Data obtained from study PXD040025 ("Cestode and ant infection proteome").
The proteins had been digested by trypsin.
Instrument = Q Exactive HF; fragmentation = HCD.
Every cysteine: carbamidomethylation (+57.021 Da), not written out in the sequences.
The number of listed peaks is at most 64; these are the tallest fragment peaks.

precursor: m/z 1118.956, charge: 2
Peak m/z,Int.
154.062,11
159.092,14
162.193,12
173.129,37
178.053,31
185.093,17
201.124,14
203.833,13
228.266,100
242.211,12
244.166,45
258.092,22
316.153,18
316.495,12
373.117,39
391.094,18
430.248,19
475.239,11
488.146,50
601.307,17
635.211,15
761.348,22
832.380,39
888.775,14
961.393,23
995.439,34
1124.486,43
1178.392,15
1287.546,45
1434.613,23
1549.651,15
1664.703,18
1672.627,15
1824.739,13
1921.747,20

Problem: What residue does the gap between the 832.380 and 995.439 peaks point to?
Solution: The peaks are 163.059 apart, matching tyrosine (Y) with residue mass 163.063.

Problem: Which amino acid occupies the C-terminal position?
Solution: Lysine [K].

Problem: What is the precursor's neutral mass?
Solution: That works out to 2235.897 Da: (m/z − 1.00728) × 2.

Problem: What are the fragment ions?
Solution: 159.092 is imm(W) | 173.129 is a2 | 201.124 is b2 | 244.166 is y2 | 258.092 is PC internal | 316.153 is b3 | 373.117 is DPC internal | 391.094 is CDD internal | 430.248 is y3 | 488.146 is DPCD internal | 601.307 is y5 | 635.211 is PCDDF internal | 761.348 is y6 | 832.380 is y7 | 961.393 is y15 2+ | 995.439 is y8 | 1124.486 is y9 | 1287.546 is y10 | 1434.613 is y11 | 1549.651 is y12 | 1921.747 is y15

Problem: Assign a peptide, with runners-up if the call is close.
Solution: TVDPCDDFYEYACGNWPK
Certainty: secure

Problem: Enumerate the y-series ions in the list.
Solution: y2, y3, y5, y6, y7, y8, y9, y10, y11, y12 and y15.